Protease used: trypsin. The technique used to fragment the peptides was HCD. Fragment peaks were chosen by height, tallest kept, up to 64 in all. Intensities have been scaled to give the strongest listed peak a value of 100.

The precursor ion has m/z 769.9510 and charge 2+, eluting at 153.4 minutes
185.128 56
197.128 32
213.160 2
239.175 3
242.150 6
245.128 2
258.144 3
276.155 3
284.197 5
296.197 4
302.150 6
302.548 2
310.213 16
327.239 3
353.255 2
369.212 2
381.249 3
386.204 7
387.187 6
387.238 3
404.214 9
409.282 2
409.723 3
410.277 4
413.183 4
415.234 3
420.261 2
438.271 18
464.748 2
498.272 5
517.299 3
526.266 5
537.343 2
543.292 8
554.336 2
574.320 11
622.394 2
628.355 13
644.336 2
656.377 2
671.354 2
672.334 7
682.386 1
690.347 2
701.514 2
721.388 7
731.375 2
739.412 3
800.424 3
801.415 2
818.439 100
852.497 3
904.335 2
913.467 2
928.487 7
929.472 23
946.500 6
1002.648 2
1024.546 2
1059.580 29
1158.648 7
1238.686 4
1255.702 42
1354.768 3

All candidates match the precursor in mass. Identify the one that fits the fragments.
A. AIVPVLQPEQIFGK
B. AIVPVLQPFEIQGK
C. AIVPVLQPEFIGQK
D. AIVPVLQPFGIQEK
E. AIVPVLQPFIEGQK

Select D (AIVPVLQPFGIQEK).

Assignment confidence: 0.99
Assigned peaks:
276.155 y2
404.214 y3
517.299 y4
574.320 y5
721.388 y6
818.439 y7
409.723 y7^2
946.500 y8
1059.580 y9
1158.648 y10
1255.702 y11
628.355 y11^2
1354.768 y12
185.128 b2
284.197 b3
381.249 b4
258.144 y2-H2O
386.204 y3-H2O
387.187 y3-NH3
800.424 y7-H2O
801.415 y7-NH3
928.487 y8-H2O
929.472 y8-NH3
464.748 y8-H2O^2
1238.686 y11-NH3
353.255 a4
197.128 internal-VP
213.160 internal-IV
242.150 internal-LQ
245.128 internal-PF
296.197 internal-VPV
302.150 internal-PFG
310.213 internal-IVP
409.282 internal-IVPV
415.234 internal-PFGI
438.271 internal-PVLQ
543.292 internal-PFGIQ
672.334 internal-PFGIQE